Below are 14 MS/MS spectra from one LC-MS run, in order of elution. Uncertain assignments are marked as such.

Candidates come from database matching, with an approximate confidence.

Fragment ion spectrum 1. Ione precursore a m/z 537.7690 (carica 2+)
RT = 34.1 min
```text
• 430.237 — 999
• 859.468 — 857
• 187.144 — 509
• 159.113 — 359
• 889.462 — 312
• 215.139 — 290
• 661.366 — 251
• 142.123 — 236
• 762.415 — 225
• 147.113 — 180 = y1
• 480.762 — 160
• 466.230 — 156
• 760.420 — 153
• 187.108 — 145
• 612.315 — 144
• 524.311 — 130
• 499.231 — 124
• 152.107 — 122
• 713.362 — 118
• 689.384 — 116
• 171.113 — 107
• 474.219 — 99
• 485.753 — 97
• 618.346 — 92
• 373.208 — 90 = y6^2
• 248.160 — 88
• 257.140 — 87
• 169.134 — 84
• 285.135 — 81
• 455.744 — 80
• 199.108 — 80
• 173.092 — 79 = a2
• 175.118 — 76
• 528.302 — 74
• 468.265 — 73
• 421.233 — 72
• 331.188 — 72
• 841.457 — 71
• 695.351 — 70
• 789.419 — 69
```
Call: AEEELQDIK
Est. probability: 0.90
Competing matches: none found
Theoretical neutral mass: 1073.5241 Da | Source protein: Filamin A interacting protein 1 like (FILIP1L, F1MJB0)
Likely interfering peptide: SVEAAAELSAK (2+), giving b2 187.108, y6 618.346, y7 689.384, y8 760.420, y9 889.462

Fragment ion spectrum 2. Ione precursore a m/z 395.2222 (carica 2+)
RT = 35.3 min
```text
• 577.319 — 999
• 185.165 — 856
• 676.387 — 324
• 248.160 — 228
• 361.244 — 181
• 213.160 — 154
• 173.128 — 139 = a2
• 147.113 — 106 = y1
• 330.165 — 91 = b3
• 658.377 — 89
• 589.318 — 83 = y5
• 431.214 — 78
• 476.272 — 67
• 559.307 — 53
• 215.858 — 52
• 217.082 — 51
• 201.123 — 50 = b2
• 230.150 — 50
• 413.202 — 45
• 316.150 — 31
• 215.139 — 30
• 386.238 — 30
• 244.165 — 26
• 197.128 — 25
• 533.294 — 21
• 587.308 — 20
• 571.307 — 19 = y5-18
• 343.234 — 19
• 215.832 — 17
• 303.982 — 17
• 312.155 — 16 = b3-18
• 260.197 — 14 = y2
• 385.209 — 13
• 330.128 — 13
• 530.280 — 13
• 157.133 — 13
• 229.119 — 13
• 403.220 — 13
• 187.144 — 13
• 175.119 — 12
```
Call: SLEEALK
Est. probability: 0.65
Competing matches: SLDDVIK (confidence 0.20)
More than one sequence is compatible with the scan.

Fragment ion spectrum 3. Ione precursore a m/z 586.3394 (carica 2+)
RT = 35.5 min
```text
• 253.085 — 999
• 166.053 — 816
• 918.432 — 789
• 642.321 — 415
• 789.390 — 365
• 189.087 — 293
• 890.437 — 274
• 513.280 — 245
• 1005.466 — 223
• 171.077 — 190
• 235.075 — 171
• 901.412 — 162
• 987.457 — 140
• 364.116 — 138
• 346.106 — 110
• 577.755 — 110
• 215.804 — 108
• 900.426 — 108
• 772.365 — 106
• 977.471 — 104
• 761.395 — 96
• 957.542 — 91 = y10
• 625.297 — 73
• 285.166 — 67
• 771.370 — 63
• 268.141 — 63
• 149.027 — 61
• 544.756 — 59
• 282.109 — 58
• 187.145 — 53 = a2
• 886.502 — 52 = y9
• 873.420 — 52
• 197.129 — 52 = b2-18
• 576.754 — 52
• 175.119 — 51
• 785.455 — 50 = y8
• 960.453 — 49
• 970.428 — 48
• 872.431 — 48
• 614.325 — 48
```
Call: LTATGQVASPVK
Est. probability: 0.90
Competing matches: none found
Theoretical neutral mass: 1170.6608 Da | Source protein: DNA ligase (LIG3, F1MQY1)
Likely interfering peptide: QRIDEFESM(+15.99) (2+), giving y1 166.053, y2 253.085, b2 285.166, b4 513.280, b5 642.321, b6 789.390, b7 918.432, b8 1005.466

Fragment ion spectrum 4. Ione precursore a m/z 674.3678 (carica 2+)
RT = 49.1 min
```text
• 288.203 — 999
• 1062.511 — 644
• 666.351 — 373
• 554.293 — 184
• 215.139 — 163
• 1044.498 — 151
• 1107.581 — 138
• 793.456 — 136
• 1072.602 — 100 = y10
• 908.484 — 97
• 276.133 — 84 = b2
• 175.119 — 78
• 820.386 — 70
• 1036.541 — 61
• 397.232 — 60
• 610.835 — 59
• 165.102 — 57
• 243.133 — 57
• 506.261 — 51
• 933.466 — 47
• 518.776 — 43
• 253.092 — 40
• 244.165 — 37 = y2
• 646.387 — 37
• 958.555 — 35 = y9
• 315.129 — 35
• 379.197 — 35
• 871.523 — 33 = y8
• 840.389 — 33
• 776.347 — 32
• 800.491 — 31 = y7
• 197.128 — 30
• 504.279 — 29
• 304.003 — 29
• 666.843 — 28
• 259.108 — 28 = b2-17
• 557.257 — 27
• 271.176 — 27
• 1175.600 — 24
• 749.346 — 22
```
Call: FQNSATLTIQPK
Est. probability: 0.90
Competing matches: none found
Theoretical neutral mass: 1346.7194 Da | Source protein: Complement component 5 (C5, A0A0F6QMJ3)

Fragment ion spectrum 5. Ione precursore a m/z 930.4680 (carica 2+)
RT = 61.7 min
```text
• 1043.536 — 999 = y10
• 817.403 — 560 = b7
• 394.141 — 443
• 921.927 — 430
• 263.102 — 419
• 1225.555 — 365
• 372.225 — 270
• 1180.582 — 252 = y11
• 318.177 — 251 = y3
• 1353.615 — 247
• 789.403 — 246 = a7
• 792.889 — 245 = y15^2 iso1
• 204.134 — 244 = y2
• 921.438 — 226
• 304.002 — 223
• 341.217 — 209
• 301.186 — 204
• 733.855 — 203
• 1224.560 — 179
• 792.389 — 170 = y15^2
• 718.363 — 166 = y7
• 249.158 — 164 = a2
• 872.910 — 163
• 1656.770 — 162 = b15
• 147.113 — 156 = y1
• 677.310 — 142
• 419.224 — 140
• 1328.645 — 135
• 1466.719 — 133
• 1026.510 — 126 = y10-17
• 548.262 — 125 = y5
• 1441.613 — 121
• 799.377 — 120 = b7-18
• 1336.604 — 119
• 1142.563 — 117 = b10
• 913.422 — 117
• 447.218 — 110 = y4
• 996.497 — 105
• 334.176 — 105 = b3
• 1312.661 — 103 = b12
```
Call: LYGAQFHPEVGLTENGK
Est. probability: 0.99
Competing matches: none found
Theoretical neutral mass: 1858.9214 Da | Source protein: GMP synthase [glutamine-hydrolyzing] (GMPS, A0A3Q1LUN6)

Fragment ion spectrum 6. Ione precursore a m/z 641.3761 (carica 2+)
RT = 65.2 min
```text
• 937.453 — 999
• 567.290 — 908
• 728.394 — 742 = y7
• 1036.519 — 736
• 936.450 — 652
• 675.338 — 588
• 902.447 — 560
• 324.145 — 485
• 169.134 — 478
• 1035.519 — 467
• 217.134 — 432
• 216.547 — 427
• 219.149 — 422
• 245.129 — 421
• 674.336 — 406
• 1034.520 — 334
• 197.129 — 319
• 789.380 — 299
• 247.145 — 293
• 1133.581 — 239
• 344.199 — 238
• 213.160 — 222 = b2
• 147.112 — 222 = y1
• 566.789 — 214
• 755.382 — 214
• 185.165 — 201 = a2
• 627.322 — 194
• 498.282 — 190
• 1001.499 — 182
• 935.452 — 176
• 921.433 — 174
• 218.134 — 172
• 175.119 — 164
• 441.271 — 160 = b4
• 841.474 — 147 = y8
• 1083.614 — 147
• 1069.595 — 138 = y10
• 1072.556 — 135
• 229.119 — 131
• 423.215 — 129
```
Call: IVVELPPSVNSK
Est. probability: 0.90
Competing matches: none found
Theoretical neutral mass: 1280.7340 Da | Source protein: Prostaglandin reductase-3 (PTGR3, Q24K16)
Likely interfering peptide: FPVFNPATEEK (2+), giving b2 245.129, b3 344.199, y6 674.336, y8 935.452, y9 1034.520

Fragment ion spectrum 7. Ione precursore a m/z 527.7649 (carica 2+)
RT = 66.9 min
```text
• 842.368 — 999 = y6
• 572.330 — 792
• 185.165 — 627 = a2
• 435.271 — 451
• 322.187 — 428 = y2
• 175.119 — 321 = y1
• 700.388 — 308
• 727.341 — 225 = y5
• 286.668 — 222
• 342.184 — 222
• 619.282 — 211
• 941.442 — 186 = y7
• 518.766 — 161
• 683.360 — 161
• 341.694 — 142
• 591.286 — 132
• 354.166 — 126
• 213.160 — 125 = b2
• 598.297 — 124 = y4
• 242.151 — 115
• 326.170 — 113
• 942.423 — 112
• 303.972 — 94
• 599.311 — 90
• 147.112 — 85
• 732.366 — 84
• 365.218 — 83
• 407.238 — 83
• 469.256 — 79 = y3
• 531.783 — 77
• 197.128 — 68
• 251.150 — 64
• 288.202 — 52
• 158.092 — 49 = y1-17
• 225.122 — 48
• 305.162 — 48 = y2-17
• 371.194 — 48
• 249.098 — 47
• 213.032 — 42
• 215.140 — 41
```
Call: LVDEEFFR
Est. probability: 0.99
Competing matches: none found
Theoretical neutral mass: 1053.5131 Da | Source protein: Microtubule-associated protein 1S (MAP1S, A6QQ70)

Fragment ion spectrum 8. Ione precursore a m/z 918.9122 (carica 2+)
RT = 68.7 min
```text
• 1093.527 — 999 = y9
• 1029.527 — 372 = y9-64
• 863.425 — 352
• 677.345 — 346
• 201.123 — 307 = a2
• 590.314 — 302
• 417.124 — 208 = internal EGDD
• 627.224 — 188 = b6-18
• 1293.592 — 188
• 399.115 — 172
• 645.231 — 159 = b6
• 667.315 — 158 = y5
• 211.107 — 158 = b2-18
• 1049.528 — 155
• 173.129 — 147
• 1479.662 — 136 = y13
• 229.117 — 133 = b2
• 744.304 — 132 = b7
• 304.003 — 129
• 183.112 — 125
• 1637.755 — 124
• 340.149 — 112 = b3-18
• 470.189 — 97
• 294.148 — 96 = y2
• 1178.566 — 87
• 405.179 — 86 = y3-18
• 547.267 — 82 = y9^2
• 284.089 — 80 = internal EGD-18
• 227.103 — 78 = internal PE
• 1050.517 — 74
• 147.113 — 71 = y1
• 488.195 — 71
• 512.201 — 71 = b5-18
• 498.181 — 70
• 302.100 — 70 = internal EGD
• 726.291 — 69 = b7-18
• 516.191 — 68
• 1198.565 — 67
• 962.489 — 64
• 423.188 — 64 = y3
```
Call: EVEGDDVPESIMLEM(+15.99)K
Est. probability: 0.99
Competing matches: none found
Theoretical neutral mass: 1835.8169 Da | Source protein: Heterogeneous nuclear ribonucleoprotein U-like protein 2 (HNRNPUL2, E1BNQ9)

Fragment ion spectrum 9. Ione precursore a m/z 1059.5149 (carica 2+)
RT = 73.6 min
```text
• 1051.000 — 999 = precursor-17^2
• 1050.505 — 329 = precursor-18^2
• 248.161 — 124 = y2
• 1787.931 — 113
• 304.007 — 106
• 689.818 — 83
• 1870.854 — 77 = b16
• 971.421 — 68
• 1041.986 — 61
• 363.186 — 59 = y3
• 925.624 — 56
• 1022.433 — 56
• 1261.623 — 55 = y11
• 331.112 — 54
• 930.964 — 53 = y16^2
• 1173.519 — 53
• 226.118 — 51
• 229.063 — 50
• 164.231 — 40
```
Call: QEEEDLLRVEEQLGSDTK
Est. probability: 0.60
Competing matches: none found

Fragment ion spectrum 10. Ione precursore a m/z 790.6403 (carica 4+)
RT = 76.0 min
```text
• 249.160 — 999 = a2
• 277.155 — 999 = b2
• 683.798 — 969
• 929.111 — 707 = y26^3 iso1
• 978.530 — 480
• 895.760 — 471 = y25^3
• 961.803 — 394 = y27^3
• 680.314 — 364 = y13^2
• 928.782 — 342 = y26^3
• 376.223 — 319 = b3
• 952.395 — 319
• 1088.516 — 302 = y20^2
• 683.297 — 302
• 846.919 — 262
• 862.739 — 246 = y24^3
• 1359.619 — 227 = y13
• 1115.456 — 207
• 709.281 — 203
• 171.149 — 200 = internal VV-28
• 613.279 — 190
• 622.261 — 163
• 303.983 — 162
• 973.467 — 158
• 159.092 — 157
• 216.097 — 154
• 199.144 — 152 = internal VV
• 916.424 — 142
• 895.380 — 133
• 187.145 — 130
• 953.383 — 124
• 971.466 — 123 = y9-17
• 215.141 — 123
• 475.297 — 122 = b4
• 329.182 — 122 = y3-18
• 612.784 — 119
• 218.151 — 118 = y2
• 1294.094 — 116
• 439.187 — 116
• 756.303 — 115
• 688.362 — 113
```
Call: YLVVVTDGHPLEGYKEPC(+57.02)GGLEDAVNEAK
Est. probability: 0.90
Competing matches: none found
Theoretical neutral mass: 3158.5230 Da | Source protein: Collagen alpha-1(VI) chain (COL6A1, E1BI98)
Likely interfering peptide: LTESPC(+57.02)ALVASQYGWSGNM(+15.99)ER (3+), giving b2 215.141, y5 622.261, y7 895.380, y8 952.395, y9 1115.456

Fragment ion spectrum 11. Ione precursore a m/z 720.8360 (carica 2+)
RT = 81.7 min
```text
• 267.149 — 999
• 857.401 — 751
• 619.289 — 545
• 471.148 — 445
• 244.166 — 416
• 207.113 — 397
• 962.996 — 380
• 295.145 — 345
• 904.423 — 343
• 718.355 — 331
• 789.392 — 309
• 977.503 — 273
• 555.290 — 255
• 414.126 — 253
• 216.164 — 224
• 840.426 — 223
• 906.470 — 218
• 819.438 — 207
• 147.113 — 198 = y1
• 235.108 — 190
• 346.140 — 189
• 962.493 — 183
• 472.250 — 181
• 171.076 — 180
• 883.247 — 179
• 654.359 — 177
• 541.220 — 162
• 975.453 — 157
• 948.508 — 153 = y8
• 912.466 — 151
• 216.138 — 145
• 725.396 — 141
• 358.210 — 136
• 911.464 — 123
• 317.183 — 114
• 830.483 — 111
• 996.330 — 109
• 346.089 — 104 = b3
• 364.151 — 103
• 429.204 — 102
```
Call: DDDFTTWTQLAK
Est. probability: 0.90
Competing matches: none found
Theoretical neutral mass: 1439.6569 Da | Source protein: Protein O-linked-mannose beta-1,2-N-acetylglucosaminyltransferase 1 (POMGNT1, Q5EAB6)

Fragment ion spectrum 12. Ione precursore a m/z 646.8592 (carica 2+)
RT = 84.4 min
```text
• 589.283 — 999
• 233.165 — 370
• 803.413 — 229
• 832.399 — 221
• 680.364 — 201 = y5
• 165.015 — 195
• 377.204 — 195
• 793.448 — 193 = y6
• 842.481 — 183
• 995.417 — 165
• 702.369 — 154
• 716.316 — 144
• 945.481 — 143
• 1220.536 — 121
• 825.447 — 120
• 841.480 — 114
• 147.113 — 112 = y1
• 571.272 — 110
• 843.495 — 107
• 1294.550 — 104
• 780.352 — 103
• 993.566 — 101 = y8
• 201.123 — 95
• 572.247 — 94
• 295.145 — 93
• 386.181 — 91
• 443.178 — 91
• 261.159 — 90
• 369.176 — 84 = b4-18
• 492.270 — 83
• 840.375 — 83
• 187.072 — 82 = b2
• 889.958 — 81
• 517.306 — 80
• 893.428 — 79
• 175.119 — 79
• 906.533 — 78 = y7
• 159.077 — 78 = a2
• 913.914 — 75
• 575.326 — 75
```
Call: EGLSLIYEQLK
Est. probability: 0.99
Competing matches: none found
Theoretical neutral mass: 1291.7024 Da | Source protein: Regulator of nonsense transcripts 2 (UPF2, A0A3Q1LRF2)

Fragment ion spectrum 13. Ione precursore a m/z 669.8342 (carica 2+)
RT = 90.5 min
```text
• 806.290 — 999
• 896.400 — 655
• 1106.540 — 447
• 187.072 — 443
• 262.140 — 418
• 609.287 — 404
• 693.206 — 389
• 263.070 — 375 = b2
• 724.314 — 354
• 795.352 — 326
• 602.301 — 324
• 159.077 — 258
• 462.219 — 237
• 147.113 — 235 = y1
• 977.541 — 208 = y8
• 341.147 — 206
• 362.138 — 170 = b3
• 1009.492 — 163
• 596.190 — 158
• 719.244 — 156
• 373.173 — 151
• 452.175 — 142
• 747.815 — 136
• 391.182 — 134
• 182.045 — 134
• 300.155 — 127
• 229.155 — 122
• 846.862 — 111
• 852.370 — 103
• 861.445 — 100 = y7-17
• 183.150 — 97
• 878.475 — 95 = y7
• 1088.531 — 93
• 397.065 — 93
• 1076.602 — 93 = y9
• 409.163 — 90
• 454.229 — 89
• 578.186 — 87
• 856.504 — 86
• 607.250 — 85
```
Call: DM(+15.99)VVQLIDDFK
Est. probability: 0.90
Competing matches: none found
Theoretical neutral mass: 1337.6537 Da | Source protein: non-specific serine/threonine protein kinase (SRPK2, A0A3Q1MH41)

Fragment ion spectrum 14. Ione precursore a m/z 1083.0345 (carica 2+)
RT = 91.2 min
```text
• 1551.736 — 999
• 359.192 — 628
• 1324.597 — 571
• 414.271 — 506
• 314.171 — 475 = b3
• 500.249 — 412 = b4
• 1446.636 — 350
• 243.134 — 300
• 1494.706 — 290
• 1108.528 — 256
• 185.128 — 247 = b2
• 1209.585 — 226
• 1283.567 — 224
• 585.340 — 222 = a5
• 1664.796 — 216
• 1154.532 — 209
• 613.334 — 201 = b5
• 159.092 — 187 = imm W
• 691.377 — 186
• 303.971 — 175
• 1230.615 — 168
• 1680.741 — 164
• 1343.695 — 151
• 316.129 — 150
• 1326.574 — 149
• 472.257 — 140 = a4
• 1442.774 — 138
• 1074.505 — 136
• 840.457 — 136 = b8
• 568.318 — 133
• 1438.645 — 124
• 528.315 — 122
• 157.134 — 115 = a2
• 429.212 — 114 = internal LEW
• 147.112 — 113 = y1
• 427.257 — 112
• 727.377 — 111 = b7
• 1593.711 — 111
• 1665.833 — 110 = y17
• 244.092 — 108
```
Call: ALEWLGGIC(+57.02)SGGSTSFNPALK
Est. probability: 0.90
Competing matches: none found
Theoretical neutral mass: 2164.0623 Da | Source protein: Ig-like domain-containing protein (LOC104968484, A0A3Q1M458)
Likely interfering peptide: IEIESFYEGEDFSETLTR (2+), giving b2 243.134, y10 1154.532, y11 1283.567, y12 1446.636, y13 1593.711, y14 1680.741

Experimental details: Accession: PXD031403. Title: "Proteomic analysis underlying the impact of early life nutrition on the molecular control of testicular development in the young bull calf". Sample origin: Bos taurus. Digested with trypsin. Instrument = Q Exactive; fragmentation = HCD.